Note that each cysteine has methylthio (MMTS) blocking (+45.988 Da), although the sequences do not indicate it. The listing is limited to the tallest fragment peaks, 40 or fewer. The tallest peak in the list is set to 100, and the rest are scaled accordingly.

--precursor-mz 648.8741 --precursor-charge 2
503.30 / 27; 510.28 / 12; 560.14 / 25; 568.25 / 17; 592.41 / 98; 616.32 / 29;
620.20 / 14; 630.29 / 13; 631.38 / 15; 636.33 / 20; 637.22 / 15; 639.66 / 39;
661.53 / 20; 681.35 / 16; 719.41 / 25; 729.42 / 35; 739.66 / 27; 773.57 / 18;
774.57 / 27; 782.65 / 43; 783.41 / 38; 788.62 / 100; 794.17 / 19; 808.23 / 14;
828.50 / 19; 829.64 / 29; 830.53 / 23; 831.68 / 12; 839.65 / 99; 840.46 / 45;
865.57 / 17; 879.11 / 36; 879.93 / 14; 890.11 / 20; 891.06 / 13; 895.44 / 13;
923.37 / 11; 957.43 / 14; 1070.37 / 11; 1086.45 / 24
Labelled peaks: y4 at 503.30, b5 at 568.25, y10^2 at 592.41, y5 at 616.32, precursor-H2O^2 at 639.66, b6 at 681.35, y6 at 729.42, y7 at 828.50, a8 at 895.44, b8 at 923.37, y8 at 957.43, y9 at 1086.45
Hits: {"LPEEVLLEVQK": "99%"}
Modified residues: none
Elemental formula: C59H101N13O19
Monoisotopic mass: 1295.7337 Da
Intensity explained: 31%
Bond coverage: 8 of 10
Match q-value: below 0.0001
From protein: phosphoserine transaminase (BEMITA_LOCUS6975, A0A9P0AA07)
Organism: Bemisia tabaci

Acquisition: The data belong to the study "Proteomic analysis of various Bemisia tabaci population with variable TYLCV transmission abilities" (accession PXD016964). The analysed material came from Bemisia tabaci. Conditions of this sample: material: whole adult insects; medium: cotton seedlings. Proteins were subjected to digestion with trypsin. Measured on LTQ Orbitrap Velos. Fragment tolerance: 0.5 m/z.